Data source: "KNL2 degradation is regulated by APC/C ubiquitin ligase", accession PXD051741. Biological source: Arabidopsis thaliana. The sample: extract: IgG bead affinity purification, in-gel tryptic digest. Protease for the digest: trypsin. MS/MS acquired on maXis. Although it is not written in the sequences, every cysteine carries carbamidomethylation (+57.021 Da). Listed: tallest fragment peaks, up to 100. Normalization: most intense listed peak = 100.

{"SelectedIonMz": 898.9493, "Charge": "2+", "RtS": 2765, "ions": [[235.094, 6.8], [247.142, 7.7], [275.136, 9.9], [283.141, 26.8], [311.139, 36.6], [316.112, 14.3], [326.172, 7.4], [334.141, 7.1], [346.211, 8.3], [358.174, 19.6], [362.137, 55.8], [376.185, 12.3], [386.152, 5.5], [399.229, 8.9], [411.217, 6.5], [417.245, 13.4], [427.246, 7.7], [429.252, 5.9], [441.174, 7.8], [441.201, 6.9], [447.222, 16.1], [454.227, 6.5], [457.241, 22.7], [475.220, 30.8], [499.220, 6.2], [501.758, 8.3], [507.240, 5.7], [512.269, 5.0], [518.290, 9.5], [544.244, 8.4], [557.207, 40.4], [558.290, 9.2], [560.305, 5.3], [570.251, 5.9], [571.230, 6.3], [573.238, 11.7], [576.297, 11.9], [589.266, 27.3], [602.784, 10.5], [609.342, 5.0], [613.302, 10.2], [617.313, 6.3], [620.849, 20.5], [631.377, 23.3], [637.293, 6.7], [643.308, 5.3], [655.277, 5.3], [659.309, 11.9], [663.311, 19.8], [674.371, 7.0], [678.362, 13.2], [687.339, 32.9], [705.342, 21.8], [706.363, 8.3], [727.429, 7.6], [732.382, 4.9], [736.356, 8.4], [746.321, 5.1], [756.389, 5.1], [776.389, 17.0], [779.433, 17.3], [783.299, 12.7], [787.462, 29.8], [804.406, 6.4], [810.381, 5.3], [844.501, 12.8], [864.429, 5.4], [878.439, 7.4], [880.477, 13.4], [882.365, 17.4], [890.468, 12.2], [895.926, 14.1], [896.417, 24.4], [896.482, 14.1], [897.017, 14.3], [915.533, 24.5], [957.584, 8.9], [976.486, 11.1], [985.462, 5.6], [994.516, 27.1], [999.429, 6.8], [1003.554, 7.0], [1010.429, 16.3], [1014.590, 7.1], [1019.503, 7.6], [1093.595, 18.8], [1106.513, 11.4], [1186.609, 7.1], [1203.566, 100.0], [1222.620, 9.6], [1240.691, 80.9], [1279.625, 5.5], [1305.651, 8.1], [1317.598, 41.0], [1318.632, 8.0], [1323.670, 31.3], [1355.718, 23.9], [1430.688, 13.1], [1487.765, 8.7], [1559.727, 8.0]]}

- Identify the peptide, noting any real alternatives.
  FYMDPEVQGVLTAAQK (99%)

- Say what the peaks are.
  m/z 283.141: a2+
m/z 311.139: b2+
m/z 326.172: internal-PEV
m/z 346.211: y3+
m/z 417.245: y4+
m/z 441.201: internal-DPEV
m/z 454.227: internal-PEVQ
m/z 518.290: y5+
m/z 557.207: b4+
m/z 620.849: y12++
m/z 631.377: y6+
m/z 678.362: y13++
m/z 783.299: b6+
m/z 787.462: y8+
m/z 882.365: b7+
m/z 915.533: y9+
m/z 1010.429: b8+
m/z 1014.590: y10+
m/z 1240.691: y12+
m/z 1355.718: y13+